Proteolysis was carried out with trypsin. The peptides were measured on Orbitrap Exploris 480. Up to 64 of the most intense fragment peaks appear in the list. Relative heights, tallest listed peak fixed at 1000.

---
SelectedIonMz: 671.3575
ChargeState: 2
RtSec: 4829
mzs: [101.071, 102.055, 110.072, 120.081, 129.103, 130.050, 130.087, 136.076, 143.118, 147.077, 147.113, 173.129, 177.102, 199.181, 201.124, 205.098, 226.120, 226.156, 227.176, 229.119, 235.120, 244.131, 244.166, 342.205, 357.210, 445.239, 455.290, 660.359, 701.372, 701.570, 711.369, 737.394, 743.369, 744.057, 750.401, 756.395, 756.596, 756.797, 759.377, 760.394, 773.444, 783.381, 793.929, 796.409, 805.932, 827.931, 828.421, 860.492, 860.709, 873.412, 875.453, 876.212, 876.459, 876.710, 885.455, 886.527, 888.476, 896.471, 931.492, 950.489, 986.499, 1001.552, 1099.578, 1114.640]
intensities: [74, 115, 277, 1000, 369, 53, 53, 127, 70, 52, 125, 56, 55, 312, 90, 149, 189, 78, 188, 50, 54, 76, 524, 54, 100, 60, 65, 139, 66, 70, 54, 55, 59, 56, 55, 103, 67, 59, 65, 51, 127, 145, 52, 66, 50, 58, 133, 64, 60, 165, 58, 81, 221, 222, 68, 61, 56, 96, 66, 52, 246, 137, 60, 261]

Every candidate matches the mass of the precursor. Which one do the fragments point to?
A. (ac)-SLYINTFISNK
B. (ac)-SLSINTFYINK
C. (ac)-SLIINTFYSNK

Selected: C, (ac)-SLIINTFYSNK.

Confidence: confident
Ion assignments: 102.055 a1 | 120.081 imm F | 129.103 y1-H2O | 130.050 b1 | 130.087 y1-NH3 | 136.076 imm Y | 147.113 y1 | 244.131 y2-NH3 | 759.377 y6 | 873.412 y7 | 986.499 y8 | 1099.578 y9
Likely also present: IILDLISESPIK (2+), giving 227.176 b2 | 455.290 b4 | 660.359 y6 | 773.444 y7 | 886.527 y8 | 1001.552 y9 | 1114.640 y10